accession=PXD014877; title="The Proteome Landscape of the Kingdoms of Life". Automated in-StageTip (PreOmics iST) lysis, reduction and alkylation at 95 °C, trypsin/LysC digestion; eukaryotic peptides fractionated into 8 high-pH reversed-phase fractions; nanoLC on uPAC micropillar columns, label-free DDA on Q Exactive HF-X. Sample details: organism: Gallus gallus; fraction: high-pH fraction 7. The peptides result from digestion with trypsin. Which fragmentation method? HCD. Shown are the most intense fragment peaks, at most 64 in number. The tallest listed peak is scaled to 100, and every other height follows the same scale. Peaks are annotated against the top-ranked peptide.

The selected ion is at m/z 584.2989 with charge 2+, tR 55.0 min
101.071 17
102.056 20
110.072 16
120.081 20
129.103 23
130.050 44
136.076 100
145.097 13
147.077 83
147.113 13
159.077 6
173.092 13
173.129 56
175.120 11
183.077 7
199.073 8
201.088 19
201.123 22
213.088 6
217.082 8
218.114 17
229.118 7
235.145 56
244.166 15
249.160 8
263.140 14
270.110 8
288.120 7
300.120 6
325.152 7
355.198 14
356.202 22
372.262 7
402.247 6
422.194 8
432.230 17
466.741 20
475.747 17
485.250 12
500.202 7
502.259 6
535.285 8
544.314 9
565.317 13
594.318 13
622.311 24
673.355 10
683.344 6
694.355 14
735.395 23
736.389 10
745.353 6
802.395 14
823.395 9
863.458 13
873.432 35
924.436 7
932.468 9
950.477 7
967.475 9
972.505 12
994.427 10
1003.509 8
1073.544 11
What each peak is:
* 147.08 = y1 +Q
* 218.11 = y2 +A
* 683.34 = y6
* 967.48 = y8 +FH
* 201.12 = b2 +SI
* 485.25 = b4 +FH
* 622.31 = b5 +H
* 735.40 = b6 +I
* 863.46 = b7 +Q
* 432.23 = b7²⁺
* 950.48 = b8 +S
* 475.75 = b8²⁺
* 130.05 = y1-NH3
* 201.09 = y2-NH3
* 288.12 = y3-NH3
* 802.40 = y7-H2O
* 932.47 = b8-H2O
* 466.74 = b8-H2O²⁺
* 1003.51 = b9-H2O
* 502.26 = b9-H2O²⁺
* 173.13 = a2
* 594.32 = a5
* 159.08 = SA internal
* 422.19 = FHH internal
* 101.07 = Q immonium
* 110.07 = H immonium
* 120.08 = F immonium
First choice: SIFHHIQSAQ
Confidence: 99%
Chemical formula: C52H78N16O15; Error: -0.0 ppm; Share of listed intensity explained: 48%; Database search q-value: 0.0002; Measured neutral mass: 1166.583 Da; Cleavage: one end was not made by the enzyme; Residues the ladder does not order: S1-I2, F3-H4